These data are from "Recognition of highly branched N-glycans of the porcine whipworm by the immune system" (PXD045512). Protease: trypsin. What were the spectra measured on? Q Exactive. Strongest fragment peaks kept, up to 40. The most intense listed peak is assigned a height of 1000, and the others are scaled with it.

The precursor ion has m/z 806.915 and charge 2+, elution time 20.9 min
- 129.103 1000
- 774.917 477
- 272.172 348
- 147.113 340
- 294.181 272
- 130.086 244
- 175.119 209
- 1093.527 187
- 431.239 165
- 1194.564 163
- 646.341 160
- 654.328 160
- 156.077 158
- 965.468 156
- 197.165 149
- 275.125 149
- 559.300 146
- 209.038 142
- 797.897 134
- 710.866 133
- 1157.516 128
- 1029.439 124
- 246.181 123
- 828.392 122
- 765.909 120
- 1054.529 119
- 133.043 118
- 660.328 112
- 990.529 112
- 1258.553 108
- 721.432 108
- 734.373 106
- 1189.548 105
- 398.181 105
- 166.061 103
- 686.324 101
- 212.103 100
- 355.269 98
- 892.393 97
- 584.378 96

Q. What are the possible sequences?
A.
1. KLLTGAHAM(ox)DQHFK, 99%

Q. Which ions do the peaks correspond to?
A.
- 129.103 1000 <y1-H2O+>
- 774.917 477 <parent-CH4SO++>
- 272.172 348 <unknown>
- 147.113 340 <y1+>
- 294.181 272 <y2+>
- 130.086 244 <y1-NH3+>
- 175.119 209 <unknown>
- 1093.527 187 <unknown>
- 431.239 165 <y3+>
- 1194.564 163 <y11-CH4SO+>
- 646.341 160 <unknown>
- 654.328 160 <y12-CH4SO++>
- 156.077 158 <unknown>
- 965.468 156 <unknown>
- 197.165 149 <unknown>
- 275.125 149 <unknown>
- 559.300 146 <y4+>
- 209.038 142 <unknown>
- 797.897 134 <parent-H2O++>
- 710.866 133 <unknown>
- 1157.516 128 <y10+>
- 1029.439 124 <y8+>
- 246.181 123 <unknown>
- 828.392 122 <y7-CH4SO+>
- 765.909 120 <unknown>
- 1054.529 119 <b10+>
- 133.043 118 <unknown>
- 660.328 112 <b12++>
- 990.529 112 <b10-CH4SO+>
- 1258.553 108 <y11+>
- 721.432 108 <b7+>
- 734.373 106 <unknown>
- 1189.548 105 <unknown>
- 398.181 105 <unknown>
- 166.061 103 <unknown>
- 686.324 101 <y12++>
- 212.103 100 <unknown>
- 355.269 98 <b3+>
- 892.393 97 <y7+>
- 584.378 96 <b6+>

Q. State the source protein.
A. Glucose-6-phosphate isomerase (M513_06373, A0A085M671), residues 445 to 458.

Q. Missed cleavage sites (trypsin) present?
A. Yes, 1: after K1.

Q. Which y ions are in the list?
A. y1, y2, y3, y4, y7, y8, y10, y11 and y12.